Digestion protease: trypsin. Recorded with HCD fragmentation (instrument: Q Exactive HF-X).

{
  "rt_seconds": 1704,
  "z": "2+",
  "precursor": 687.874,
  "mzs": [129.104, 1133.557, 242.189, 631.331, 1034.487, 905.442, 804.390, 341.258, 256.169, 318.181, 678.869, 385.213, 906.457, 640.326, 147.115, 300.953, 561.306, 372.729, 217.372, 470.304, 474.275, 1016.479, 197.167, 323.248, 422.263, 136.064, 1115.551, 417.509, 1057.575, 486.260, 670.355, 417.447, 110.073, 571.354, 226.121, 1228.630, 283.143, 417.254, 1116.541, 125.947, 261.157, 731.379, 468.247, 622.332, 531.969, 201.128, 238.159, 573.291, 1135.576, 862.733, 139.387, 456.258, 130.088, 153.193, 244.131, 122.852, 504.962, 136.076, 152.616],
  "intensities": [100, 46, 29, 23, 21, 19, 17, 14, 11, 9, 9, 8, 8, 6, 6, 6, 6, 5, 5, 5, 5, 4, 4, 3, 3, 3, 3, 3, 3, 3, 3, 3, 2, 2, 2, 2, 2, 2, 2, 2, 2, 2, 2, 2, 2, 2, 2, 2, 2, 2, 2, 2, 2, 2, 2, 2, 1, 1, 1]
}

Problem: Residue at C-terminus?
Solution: K, that is, lysine.

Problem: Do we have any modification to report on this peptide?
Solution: Yep: deamidation on N6.

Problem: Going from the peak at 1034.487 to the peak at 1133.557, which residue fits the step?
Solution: It works out to 99.070, which fits valine (V) (residue mass 99.068).

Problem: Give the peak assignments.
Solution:
y(1)-H2O: 129.104
y(12): 1133.557
b(2): 242.189
y(13) 2+: 631.331
y(11): 1034.487
y(10): 905.442
y(9): 804.390
b(3): 341.258
y(3): 318.181
prec-H2O 2+: 678.869
y(1): 147.115
y(6): 561.306
b(4): 470.304
y(5): 474.275
y(11)-H2O: 1016.479
b(3)-H2O: 323.248
y(12)-H2O: 1115.551
b(11): 1057.575
b(5): 571.354
b(13): 1228.630
y(4): 417.254
y(2): 261.157
y(1)-NH3: 130.088
y(2)-NH3: 244.131

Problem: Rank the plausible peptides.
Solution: IKVETN(+0.98)GASGVGNK
Probability: 90%

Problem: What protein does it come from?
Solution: Fructose-specific PTS transporter subunit EIIC (KII88_03455, A0AB35FY79, Leuconostoc gelidum), residues 196 to 209 (shared; other genes: 2).